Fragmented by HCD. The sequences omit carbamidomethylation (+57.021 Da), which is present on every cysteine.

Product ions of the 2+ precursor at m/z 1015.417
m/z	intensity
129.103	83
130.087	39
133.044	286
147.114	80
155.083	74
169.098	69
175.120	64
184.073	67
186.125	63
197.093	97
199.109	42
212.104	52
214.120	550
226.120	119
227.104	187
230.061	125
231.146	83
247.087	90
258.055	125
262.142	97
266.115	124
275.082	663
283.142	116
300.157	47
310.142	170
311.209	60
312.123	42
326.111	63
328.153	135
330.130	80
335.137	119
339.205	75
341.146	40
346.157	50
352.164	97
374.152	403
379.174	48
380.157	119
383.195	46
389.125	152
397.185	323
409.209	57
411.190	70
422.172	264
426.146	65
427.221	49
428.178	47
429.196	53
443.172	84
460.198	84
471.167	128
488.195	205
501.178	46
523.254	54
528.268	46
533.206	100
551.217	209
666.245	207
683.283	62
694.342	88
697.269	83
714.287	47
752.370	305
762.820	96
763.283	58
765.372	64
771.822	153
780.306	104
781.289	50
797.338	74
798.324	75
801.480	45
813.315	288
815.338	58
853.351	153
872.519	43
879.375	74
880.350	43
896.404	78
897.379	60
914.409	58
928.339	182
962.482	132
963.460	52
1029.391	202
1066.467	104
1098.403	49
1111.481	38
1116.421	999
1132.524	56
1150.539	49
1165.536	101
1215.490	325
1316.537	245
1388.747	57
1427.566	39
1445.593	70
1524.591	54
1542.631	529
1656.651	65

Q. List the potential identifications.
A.
1) VNCNPETVSTDFDECDK - 99%

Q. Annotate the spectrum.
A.
mz,ion
147.114,y1
262.142,y2
422.172,y3
551.217,y4
666.245,y5
813.315,y6
928.339,y7
1029.391,y8
1116.421,y9
1215.490,y10
1316.537,y11
1445.593,y12
1542.631,y13
771.822,y13(2+)
214.120,b2
374.152,b3
488.195,b4
714.287,b6
815.338,b7
914.409,b8
129.103,y1-18
130.087,y1-17
533.206,y4-18
1098.403,y9-18
1427.566,y12-18
762.820,y13-18(2+)
197.093,b2-17
471.167,b4-17
697.269,b6-17
797.338,b7-18
896.404,b8-18
897.379,b8-17
186.125,a2
346.157,a3
460.198,a4
199.109,internal PE-28
212.104,internal NP
227.104,internal PE
247.087,internal NC-28
275.082,internal NC
310.142,internal PET-18
328.153,internal PET
341.146,internal NPE
389.125,internal NCN
427.221,internal PETV
501.178,internal CNPE
133.044,immonium C(cam)

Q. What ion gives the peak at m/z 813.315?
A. m/z 813.315 = y6; the last 6 residues (FDECDK), charge 1+.

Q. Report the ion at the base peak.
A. m/z 1116.421 is y9: the last 9 residues (STDFDECDK), charge 1+.

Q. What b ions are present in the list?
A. b2, b3, b4, b6, b7 and b8.